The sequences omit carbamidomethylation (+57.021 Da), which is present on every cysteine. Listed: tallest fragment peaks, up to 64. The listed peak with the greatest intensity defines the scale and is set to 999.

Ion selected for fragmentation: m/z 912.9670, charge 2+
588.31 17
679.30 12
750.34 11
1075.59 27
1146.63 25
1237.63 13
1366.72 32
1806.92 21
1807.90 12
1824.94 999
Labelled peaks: 588.31: y5; 1075.59: y9; 1146.63: y10 +A; 1366.72: y12 +GY; 679.30: b7; 750.34: b8 +A; 1237.63: b12
Top hit: GKGSEGYAFNLLSQTPR
Assignment confidence: very likely, 90%
Mods: none
Formula: C80H125N23O26
Calculated mass: 1823.9166 Da
Precursor error: +1.6 ppm
Explained intensity: 12%
Bonds covered: 4 of 16
Measured neutral mass: 1823.919 Da
Residues whose order the peaks leave open: G1-E5, G6-Y7, F9-L12, S13-R17

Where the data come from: Taxon: Gossypium hirsutum. Recorded for this sample: material: cottonseed meal protein isolate; treatment: gossypol removal (phosphoric acid in ethanol). Enzymatic digestion was performed using trypsin. Analysis was carried out on TripleTOF 6600.